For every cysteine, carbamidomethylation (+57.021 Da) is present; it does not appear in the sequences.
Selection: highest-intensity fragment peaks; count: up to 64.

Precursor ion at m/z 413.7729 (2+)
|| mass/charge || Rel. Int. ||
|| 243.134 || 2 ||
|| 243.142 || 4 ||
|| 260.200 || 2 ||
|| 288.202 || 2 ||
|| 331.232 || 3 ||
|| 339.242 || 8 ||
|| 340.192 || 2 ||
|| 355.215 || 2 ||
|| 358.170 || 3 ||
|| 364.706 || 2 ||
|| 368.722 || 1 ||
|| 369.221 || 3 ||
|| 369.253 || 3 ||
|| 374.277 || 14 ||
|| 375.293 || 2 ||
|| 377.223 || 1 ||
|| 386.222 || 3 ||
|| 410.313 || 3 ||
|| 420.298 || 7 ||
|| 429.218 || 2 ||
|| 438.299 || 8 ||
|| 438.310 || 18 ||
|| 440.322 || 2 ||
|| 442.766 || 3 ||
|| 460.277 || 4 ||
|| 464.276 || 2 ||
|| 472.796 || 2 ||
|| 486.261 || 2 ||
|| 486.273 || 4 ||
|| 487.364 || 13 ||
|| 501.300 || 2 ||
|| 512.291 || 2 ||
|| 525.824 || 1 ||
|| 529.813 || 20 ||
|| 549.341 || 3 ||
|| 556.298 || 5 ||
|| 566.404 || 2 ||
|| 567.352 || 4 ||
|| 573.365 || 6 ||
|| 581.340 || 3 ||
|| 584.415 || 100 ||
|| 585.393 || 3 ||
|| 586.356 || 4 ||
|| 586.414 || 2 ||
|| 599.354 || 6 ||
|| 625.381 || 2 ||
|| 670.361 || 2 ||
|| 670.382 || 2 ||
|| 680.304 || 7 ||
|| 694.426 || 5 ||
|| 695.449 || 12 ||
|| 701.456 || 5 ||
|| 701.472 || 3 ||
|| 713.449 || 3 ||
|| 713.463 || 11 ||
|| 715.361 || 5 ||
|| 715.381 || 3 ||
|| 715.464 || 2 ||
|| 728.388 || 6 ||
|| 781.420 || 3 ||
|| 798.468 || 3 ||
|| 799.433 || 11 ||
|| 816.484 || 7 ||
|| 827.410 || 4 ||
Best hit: IEPIKVK - 80%
Neutral mass: 825.531 Da
Annotation:
374.277: y3+
487.364: y4+
584.415: y5+
713.449: y6+
243.134: b2+
340.192: b3+
695.449: y6-H2O+
339.242: internal-PIK
438.310: internal-PIKV

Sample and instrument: Sample source (organism): Chryseobacterium nematophagum. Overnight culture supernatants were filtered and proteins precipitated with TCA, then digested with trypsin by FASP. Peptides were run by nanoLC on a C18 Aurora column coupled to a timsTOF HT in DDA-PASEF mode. Sample conditions: material: culture supernatant (secreted proteins); genotype: wild type; time: overnight culture; extract: TCA precipitation. Proteolytic enzyme: trypsin. The spectra were recorded on timsTOF HT.